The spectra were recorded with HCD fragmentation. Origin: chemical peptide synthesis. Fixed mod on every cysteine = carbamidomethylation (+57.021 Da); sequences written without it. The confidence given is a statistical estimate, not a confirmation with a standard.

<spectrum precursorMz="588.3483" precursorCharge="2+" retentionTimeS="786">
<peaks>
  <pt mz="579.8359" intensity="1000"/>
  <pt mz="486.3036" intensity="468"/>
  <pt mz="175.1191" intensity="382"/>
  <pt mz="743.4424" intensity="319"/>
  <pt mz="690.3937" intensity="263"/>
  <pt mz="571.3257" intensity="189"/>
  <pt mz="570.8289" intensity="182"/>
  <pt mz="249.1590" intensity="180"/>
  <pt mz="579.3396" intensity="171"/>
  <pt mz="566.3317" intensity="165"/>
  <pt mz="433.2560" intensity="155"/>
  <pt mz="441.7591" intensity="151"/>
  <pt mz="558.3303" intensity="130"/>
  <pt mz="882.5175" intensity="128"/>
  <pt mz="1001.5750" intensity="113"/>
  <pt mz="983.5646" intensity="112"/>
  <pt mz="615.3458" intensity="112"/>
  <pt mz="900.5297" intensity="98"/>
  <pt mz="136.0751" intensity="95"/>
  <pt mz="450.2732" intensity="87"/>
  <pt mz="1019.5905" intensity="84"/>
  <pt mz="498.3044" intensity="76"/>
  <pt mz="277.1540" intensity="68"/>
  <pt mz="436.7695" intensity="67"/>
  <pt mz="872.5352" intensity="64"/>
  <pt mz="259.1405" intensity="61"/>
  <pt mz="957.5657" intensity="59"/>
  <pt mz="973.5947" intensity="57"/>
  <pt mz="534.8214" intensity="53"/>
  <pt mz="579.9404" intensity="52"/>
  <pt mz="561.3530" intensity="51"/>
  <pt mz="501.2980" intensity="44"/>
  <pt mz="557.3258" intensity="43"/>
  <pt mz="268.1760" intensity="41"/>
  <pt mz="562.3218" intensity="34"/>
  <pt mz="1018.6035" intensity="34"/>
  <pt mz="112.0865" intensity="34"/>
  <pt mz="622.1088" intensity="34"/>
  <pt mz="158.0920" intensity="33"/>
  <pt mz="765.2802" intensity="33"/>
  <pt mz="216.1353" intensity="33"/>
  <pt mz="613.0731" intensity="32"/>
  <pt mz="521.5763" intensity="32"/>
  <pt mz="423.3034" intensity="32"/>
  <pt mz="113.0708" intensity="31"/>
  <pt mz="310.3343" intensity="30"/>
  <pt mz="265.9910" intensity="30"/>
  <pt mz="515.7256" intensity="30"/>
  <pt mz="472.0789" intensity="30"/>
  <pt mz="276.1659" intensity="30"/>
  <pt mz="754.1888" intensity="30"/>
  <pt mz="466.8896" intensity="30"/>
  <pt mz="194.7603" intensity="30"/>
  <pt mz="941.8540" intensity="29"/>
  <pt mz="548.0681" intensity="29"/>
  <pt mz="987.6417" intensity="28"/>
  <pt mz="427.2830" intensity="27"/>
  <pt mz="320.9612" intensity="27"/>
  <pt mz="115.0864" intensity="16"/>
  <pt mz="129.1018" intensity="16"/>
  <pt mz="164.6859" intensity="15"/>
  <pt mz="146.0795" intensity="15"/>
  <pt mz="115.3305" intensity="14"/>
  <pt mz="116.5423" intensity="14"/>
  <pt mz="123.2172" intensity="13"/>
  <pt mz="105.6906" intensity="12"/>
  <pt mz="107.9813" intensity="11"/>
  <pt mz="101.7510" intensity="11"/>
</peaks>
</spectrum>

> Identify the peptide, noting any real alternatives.
YIRKEPITR
Certainty: near certain

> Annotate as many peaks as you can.
p-NH3++ 579.8359, y4 486.3036, y1 175.1191, y6 743.4424, b5 690.3937, a2 249.1590, p-H2O++ 579.3396, b3 433.2560, b7-H2O++ 441.7591, b7-H2O 882.5175, b8 1001.5750, b8-H2O 983.5646, y5 615.3458, b7 900.5297, immonium Y 136.0751, y7++ 450.2732, y8-NH3++ 498.3044, b2 277.1540, a7 872.5352, b2-H2O 259.1405, b4 561.3530, b8++ 501.2980, immonium R-NH3 112.0865, y1-NH3 158.0920, y2 276.1659

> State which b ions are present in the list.
b2, b3, b4, b5, b7 and b8.

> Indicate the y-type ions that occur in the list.
y1, y2, y4, y5, y6 and y7.

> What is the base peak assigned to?
At m/z 579.8359 the ion is p-NH3++, which denotes the whole peptide after loss of ammonia.

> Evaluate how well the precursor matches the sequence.
Theory gives m/z 588.3484; the error is then -0.2 ppm.